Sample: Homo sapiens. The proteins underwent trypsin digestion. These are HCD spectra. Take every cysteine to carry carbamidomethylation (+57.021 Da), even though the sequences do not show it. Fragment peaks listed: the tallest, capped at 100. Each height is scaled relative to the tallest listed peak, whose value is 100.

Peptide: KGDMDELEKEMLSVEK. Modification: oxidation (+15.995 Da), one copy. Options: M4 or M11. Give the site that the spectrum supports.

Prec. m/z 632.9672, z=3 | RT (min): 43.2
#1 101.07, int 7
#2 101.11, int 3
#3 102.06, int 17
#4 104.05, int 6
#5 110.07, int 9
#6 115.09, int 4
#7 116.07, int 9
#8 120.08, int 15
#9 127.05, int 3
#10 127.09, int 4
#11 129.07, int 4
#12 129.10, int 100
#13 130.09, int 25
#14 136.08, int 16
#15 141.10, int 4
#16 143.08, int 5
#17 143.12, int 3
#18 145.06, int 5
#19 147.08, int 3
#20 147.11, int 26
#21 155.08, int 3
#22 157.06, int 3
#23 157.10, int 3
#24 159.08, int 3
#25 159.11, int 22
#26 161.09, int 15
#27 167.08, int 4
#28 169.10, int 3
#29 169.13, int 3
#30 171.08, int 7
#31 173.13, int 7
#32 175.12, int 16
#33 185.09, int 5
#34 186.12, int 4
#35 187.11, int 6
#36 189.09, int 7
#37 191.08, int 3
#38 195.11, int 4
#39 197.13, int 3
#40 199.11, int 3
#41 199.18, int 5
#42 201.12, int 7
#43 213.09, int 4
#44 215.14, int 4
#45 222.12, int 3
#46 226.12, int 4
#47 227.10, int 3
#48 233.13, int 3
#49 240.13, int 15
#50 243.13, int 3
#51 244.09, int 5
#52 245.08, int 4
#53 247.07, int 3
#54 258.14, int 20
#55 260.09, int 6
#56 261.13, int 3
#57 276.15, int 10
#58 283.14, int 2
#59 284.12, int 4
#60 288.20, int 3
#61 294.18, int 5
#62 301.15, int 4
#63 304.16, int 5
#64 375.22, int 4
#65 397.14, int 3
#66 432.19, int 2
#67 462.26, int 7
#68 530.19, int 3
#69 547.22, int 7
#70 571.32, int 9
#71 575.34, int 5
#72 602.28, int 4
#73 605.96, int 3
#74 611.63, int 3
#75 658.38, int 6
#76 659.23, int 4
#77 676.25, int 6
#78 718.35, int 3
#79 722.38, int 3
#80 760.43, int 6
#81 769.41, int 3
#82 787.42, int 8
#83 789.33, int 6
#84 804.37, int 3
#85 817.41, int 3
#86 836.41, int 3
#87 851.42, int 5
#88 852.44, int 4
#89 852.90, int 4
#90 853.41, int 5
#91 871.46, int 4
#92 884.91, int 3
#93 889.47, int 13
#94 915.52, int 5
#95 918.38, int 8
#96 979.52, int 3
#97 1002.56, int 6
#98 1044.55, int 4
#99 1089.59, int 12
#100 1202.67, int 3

The ions b5+ at 547.22, b7+ at 789.33 and b8+ at 918.38 fit M11 and not M4. The modification resides on M11; written in full, KGDMDELEKEM[Oxidation]LSVEK.

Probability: 0.99
Marked peaks: y1-H2O+ = 129.10 | y1+ = 147.11 | y1-NH3+ = 130.09 | y2-H2O+ = 258.14 | imm E = 102.06 | y2+ = 276.15 | y7-CH4SO+ = 787.42 | b8+ = 918.38 | y4+ = 462.26 | b5+ = 547.22 | b7+ = 789.33 | b6+ = 676.25 | y6-CH4SO+ = 658.38 | imm M = 104.05 | y15-CH4SO++ 13C = 853.41 | y7+ = 851.42 | y8-CH4SO+ = 915.52 | y5+ = 575.34 | b6-NH3+ = 659.23 | b2+ = 186.12 | b3+ = 301.15 | y9-CH4SO+ = 1044.55 | b3-NH3+ = 284.12 | y3+ = 375.22 | y15-CH4SO++ = 852.90 | b5-NH3+ = 530.19 | b2-NH3+ = 169.10 | y6+ = 722.38 | y8+ = 979.52 | a1+ = 101.11 | y15++ = 884.91 | precursor-CH4SO+++ = 611.63 | b4+ = 432.19 | b3-H2O+ = 283.14